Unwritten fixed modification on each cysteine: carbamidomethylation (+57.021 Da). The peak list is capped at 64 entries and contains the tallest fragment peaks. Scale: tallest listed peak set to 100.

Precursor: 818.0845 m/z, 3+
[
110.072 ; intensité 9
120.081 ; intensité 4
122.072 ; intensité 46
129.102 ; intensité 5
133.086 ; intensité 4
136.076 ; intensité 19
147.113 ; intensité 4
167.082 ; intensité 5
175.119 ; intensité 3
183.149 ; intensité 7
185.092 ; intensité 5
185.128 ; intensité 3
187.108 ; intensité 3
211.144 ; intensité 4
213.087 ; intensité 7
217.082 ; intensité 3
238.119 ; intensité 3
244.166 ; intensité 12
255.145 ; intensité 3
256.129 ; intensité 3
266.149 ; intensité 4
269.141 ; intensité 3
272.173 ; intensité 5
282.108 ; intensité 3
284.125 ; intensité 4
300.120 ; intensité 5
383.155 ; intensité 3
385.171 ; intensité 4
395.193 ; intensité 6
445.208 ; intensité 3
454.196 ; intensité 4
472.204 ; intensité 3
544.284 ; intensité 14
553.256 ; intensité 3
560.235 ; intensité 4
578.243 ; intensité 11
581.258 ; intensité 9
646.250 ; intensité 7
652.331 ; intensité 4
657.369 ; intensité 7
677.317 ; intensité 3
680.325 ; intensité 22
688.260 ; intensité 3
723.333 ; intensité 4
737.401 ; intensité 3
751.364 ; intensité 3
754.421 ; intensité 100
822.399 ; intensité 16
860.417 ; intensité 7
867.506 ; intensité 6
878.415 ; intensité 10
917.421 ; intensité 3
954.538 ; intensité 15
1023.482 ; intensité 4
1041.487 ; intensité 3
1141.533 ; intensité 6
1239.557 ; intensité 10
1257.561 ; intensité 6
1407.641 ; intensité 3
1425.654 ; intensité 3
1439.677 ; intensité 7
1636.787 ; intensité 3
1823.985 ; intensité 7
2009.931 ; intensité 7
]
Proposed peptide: AAPPAEGEVPTYTDVSIPLGSQPR, 90%
Modified residues: none | Molecular formula: C108H170N28O37 | Calculated monoisotopic mass: 2451.2282 Da | Bonds covered: 9 of 23 | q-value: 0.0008 | Species: Spodoptera frugiperda
Ions assigned: 136.076 (Y immonium) | 175.119 (y1) | 255.145 (y2-17) | 266.149 (APP internal) | 272.173 (y2) | 395.193 (PPAE internal) | 544.284 (y5) | 578.243 (PTYTD internal) | 581.258 (PPAEGE internal) | 657.369 (y6) | 677.317 (PTYTDV internal) | 723.333 (b8) | 737.401 (y7-17) | 754.421 (y7) | 822.399 (b9) | 867.506 (y8) | 954.538 (y9)

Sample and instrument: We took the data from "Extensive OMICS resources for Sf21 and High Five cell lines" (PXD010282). Species in the dataset: Spodoptera frugiperda and Trichoplusia ni. Sample details: strain: Sf21; material: cells; extract: tryptic peptides, high pH reversed-phase prefractionated; method: MaxQuant Andromeda peak list, HCD FTMS. The peptides result from digestion with trypsin. Peaks come from MaxQuant's processed lists, in which most multiply charged fragments are given as 1+.